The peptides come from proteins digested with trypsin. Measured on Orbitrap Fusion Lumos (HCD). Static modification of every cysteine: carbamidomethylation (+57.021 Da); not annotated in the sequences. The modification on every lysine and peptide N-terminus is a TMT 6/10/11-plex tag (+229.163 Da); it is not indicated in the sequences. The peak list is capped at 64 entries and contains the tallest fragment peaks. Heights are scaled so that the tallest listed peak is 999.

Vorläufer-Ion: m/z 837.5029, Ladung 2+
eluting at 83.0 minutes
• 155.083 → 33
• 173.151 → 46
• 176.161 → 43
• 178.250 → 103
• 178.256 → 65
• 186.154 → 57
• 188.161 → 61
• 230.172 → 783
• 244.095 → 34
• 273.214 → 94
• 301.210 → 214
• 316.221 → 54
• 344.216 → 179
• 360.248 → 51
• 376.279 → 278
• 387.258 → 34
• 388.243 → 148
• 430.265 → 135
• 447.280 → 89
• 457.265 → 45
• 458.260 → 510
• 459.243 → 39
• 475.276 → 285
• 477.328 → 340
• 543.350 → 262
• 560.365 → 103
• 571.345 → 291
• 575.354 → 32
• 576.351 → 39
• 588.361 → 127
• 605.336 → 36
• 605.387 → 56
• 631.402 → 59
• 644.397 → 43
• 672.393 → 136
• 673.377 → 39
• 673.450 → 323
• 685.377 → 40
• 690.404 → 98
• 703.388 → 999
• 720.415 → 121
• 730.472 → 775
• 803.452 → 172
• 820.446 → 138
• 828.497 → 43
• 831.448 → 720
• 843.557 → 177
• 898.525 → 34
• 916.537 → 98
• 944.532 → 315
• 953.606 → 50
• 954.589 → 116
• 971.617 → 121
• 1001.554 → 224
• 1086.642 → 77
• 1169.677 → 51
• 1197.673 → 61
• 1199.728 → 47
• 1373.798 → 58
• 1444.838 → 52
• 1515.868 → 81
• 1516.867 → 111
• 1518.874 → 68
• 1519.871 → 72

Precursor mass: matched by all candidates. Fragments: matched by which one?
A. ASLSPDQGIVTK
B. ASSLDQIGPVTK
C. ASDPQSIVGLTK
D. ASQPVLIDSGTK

Which one? B, ASSLDQIGPVTK. b and y ions that find a matching peak: 8 for A, 18 for B, 6 for C and 6 for D.

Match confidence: high, 99%
Fragment ions: 155.083 (int(GP)), 230.172 (tag ion), 244.095 (int(DQ)), 273.214 (a1), 301.210 (b1), 360.248 (a2), 376.279 (y1), 388.243 (b2), 447.280 (a3), 457.265 (b3-18), 475.276 (b3), 477.328 (y2), 560.365 (a4), 588.361 (b4), 673.450 (y4), 685.377 (b5-18), 703.388 (b5), 730.472 (y5), 803.452 (a6), 828.497 (precursor-18^2+), 831.448 (b6), 843.557 (y6), 916.537 (a7), 944.532 (b7), 953.606 (y7-18), 954.589 (y7-17), 971.617 (y7), 1001.554 (b8), 1086.642 (y8), 1169.677 (a10), 1197.673 (b10), 1199.728 (y9), 1373.798 (y11)